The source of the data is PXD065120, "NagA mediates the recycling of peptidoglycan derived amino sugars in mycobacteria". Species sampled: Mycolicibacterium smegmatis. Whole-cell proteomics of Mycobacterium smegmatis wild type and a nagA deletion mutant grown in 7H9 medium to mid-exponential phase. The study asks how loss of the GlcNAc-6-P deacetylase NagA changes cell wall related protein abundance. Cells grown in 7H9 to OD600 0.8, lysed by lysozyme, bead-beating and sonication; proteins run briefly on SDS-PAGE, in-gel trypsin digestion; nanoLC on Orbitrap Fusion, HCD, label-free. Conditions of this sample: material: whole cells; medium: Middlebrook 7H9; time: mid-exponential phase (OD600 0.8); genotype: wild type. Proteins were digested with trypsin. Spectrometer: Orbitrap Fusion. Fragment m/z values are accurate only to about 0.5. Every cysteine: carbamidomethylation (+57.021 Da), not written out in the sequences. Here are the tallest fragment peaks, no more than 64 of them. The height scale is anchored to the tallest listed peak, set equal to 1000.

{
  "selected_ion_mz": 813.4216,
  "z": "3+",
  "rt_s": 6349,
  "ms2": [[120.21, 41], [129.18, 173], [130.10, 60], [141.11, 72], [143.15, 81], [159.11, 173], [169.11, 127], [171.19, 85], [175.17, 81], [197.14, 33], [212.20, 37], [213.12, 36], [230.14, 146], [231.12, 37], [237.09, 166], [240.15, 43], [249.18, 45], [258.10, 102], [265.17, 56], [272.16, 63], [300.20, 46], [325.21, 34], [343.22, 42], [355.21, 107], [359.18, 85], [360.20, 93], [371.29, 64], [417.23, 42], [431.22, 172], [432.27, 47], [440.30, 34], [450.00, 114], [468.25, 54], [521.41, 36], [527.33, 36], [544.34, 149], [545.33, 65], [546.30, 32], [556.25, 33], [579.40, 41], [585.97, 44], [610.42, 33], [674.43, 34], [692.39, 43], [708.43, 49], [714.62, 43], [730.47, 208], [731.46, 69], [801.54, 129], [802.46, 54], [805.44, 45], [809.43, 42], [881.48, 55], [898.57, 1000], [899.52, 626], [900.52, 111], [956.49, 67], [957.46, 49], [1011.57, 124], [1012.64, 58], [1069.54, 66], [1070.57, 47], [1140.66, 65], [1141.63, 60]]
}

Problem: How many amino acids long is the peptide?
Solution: 20 amino acid residues.

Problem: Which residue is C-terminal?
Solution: Arginine, written R.

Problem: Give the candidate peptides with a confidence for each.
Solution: TYKWETFLTQELPAWLAANR - secure, 98%

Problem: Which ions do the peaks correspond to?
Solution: 120.21 (imm(F)); 159.11 (imm(W)); 175.17 (y1); 197.14 (b3++); 237.09 (a2); 265.17 (b2); 272.16 (y2-NH3); 343.22 (y3-NH3); 360.20 (y3); 431.22 (y4); 432.27 (y4 isotope); 450.00 (y8++); 527.33 (y5-NH3); 544.34 (y5); 545.33 (y5 isotope); 579.40 (b4); 585.97 (b9++); 708.43 (b5); 714.62 (b11++); 730.47 (y6); 731.46 (y6 isotope); 801.54 (y7); 802.46 (y7 isotope); 809.43 (b6); 881.48 (y8-NH3); 898.57 (y8); 899.52 (y8 isotope); 956.49 (b7); 957.46 (b7 isotope); 1011.57 (y9); 1012.64 (y9 isotope); 1069.54 (b8); 1070.57 (b8 isotope); 1140.66 (y10); 1141.63 (y10 isotope)